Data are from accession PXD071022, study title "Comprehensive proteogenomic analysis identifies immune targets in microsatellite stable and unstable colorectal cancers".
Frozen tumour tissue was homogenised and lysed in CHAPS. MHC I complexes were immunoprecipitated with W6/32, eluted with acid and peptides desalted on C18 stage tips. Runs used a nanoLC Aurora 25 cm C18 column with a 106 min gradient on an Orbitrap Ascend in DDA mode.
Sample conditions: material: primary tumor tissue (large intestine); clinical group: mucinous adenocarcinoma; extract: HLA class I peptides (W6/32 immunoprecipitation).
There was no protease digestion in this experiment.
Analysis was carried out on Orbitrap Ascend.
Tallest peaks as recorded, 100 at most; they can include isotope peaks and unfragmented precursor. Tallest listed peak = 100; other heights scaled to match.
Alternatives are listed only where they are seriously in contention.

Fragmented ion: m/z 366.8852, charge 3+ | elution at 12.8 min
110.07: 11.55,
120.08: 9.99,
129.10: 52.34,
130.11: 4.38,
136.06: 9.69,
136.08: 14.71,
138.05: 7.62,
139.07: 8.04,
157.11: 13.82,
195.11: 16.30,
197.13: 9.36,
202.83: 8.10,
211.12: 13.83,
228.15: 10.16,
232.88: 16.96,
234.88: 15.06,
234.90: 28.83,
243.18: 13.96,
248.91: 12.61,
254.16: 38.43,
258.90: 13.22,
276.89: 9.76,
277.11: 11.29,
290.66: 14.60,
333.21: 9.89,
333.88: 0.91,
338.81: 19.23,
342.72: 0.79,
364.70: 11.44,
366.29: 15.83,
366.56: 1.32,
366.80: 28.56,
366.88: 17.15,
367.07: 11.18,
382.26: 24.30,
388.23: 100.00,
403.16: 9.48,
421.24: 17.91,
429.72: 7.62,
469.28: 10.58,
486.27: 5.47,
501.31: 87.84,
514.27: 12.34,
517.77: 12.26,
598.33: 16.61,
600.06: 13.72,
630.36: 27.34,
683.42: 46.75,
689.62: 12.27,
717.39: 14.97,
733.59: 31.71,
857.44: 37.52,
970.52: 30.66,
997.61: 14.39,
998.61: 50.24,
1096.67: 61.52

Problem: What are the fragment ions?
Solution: 388.23: y4; 501.31: y5; 630.36: y6; 717.39: y7; 254.16: b2; 382.26: b3; 469.28: b4; 598.33: b5; 290.66: b5-H2O++; 366.88: p+++

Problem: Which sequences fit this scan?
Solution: RPKSEIARAA
Confidence: secure, 99%
Also possible: none in contention

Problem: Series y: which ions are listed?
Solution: y4, y5, y6 and y7.